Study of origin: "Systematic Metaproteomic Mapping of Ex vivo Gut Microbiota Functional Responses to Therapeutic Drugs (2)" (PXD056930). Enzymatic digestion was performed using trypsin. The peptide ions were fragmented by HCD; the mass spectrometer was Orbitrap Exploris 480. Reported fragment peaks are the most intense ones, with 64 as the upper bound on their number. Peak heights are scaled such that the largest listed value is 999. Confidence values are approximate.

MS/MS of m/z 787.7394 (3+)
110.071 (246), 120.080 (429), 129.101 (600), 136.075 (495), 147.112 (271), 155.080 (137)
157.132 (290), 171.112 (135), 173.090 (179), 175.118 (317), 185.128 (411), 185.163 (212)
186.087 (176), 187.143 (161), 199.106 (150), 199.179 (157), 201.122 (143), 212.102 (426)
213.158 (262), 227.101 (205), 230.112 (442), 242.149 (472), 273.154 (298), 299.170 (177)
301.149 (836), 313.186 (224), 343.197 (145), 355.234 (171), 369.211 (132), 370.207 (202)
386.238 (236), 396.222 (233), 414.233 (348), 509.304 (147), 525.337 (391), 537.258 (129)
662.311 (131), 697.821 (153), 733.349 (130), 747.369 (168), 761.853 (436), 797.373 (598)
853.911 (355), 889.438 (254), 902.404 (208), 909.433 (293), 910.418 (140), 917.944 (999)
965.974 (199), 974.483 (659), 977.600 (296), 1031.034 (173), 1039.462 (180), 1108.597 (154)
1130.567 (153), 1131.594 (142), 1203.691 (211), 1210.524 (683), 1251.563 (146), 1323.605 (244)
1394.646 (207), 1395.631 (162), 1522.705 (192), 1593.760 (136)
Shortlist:
* ATGAILGAIAGAAIGNHNNHSTSSR: 99%
Modified residues: none
Bonds covered: 17 of 24
Matched peaks:
110.071  imm H
155.080  b2-H2O
157.132  int AI-CO
171.112  int LG
173.090  b2
175.118  y1
185.128  int AI
212.102  b3-H2O
230.112  b3
242.149  int GAI
273.154  a4
301.149  b4
313.186  int GAIA
343.197  int TGAI
355.234  int GAIL
386.238  a5
396.222  b5-H2O
414.233  b5
509.304  b6-H2O
537.258  y5
662.311  y12²⁺
697.821  y13²⁺
733.349  y14²⁺
761.853  y15²⁺
797.373  y16²⁺
853.911  y17²⁺
889.438  y18²⁺
902.404  y8
909.433  y19-NH3²⁺
917.944  y19²⁺
965.974  y20-NH3²⁺
974.483  y20²⁺
1031.034  y21²⁺
1039.462  y9
1210.524  y11
1323.605  y12
1394.646  y13
1522.705  y15